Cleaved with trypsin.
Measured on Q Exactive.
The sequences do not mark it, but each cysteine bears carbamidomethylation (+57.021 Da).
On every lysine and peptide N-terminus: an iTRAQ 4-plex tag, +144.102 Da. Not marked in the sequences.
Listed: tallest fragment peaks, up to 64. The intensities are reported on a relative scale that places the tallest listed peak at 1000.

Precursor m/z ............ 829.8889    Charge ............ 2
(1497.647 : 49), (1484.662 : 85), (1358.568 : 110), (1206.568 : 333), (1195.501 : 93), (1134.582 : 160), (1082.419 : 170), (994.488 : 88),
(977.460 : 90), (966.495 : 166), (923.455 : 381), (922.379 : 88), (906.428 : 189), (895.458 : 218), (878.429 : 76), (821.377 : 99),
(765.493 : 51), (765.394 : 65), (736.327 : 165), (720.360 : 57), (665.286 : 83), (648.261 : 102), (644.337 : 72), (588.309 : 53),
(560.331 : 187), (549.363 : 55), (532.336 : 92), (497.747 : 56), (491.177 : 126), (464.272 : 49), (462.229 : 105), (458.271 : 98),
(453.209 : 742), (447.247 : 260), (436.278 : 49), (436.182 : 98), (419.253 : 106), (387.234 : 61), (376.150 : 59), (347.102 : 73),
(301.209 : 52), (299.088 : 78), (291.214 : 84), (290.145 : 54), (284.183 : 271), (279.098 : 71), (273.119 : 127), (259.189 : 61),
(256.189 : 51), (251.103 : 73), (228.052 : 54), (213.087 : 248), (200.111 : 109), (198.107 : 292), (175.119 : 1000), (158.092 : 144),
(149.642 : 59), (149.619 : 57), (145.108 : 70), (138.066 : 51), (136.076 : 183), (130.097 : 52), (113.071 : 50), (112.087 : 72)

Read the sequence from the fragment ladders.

The 2+ precursor at m/z 829.8889 corresponds to a neutral mass of 1657.763 Da.

In the y series, reading runs from the C-terminus and begins at water plus a proton (19.018):
y1 175.119: +156.101 = R
y2 290.145: +115.026 = D
y3 453.209: +163.064 = Y
y5 665.286: +212.077 = tentatively D + P, order unknown
y6 736.327: +71.041 = A
y8 922.379: +186.052 = tentatively A + D, or E + G, order unknown
y9 1082.419: +160.040 = C(+57.02)
y10 1195.501: +113.082 = L/I
y11 1358.568: +163.067 = Y
What remains between the final y ion and the whole peptide (MH+)? 300.20 = R with the terminal +144.10

Series: b; read from: N-terminus; start: a proton (1.007):
b1 301.209: +300.202 = R with the terminal +144.10
b2 464.272: +163.063 = Y
b(n) 923.455: +459.183 = an unresolved gap
b(n) 994.488: +71.033 = A
b(n) 1206.568: +212.080 = tentatively D + P, order unknown
b(n) 1484.662: +278.094 = tentatively D + Y, or F + M, or M + M(+15.99), order unknown
Remainder from the last b ion to MH+ minus water: 156.10 = R

These singly charged ions give only part of the sequence: RYLC[186.052 Da]A[212.080 Da]YDR. Mass does not tell L from I, so L stands for either.

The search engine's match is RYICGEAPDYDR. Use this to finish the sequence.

The gap of 186.052 is GE, calculated 186.064.
The gap of 212.080 is PD, calculated 212.080.
Its calculated mass is 1657.764 Da, and the precursor gives 1657.763.

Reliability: 99%
Peak assignments: {"Imm-R-NH3": 112.087, "Imm-Y": 136.076, "tag ion": 145.108, "y(1)-NH3": 158.092, "y(1)": 175.119, "internal PD": 213.087, "internal DY-CO": 251.103, "y(2)-NH3": 273.119, "internal DY": 279.098, "y(2)": 290.145, "b(1)": 301.209, "internal CGE": 347.102, "internal PDY": 376.150, "y(3)-NH3": 436.182, "a(2)": 436.278, "b(2)-NH3": 447.247, "y(3)": 453.209, "b(6)(2+)": 462.229, "b(2)": 464.272, "internal PDYD": 491.177, "b(7)(2+)": 497.747, "a(3)": 549.363, "b(3)-NH3": 560.331, "y(5)-NH3": 648.261, "y(5)": 665.286, "b(4)-NH3": 720.360, "y(6)": 736.327, "parent-NH3(2+)": 821.377, "a(6)": 895.458, "b(6)-NH3": 906.428, "y(8)": 922.379, "b(6)": 923.455, "a(7)": 966.495, "b(7)-NH3": 977.460, "b(7)": 994.488, "y(9)": 1082.419, "y(10)": 1195.501, "b(9)": 1206.568, "y(11)": 1358.568, "b(11)": 1484.662}